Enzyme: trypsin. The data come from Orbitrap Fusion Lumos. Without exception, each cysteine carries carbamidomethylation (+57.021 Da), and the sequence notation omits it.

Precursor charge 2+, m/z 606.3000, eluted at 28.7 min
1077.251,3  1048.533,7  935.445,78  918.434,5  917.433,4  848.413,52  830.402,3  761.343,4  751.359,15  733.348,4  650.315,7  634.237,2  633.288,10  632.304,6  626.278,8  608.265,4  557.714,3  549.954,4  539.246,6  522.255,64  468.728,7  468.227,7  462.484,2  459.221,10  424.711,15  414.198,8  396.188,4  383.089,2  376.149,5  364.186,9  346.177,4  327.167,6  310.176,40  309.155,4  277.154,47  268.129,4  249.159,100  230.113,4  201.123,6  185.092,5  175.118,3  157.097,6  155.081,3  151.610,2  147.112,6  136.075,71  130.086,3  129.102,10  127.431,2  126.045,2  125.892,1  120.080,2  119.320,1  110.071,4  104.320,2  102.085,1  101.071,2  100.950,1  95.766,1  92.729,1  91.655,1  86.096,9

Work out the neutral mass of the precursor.
Neutral mass: 1210.585 Da; formula: (m/z − 1.00728) × 2.

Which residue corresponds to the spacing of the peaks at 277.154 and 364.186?
The spacing of 87.032 matches serine (S), whose residue mass is 87.032.

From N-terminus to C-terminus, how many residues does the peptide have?
10 amino acid residues.

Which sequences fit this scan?
1. YLSPTQPDYK (almost certain)

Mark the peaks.
147.112 y1; 310.176 y2; 522.255 y4; 650.315 y5; 751.359 y6; 848.413 y7; 424.711 y7(2+); 935.445 y8; 468.227 y8(2+); 1048.533 y9; 277.154 b2; 364.186 b3; 129.102 y1-H2O; 130.086 y1-NH3; 632.304 y5-H2O; 633.288 y5-NH3; 733.348 y6-H2O; 830.402 y7-H2O; 917.433 y8-H2O; 459.221 y8-H2O(2+); 346.177 b3-H2O; 249.159 a2; 157.097 internal SP-CO; 185.092 internal SP; 201.123 internal LS; 230.113 internal TQ; 309.155 internal PTQ-H2O; 327.167 internal PTQ; 376.149 internal PDY; 414.198 internal SPTQ; 539.246 internal PTQPD; 86.096 imm. L/I; 101.071 imm. Q; 136.075 imm. Y; 468.728 y8(2+) iso1

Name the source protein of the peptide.
Clostripain-related protein (PI172_0244, A0AAD1F6E7), residues 268 to 277 (not unique: other genes encoding it, 6).

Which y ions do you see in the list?
y1, y2, y4, y5, y6, y7, y8 and y9.

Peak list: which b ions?
b2 and b3.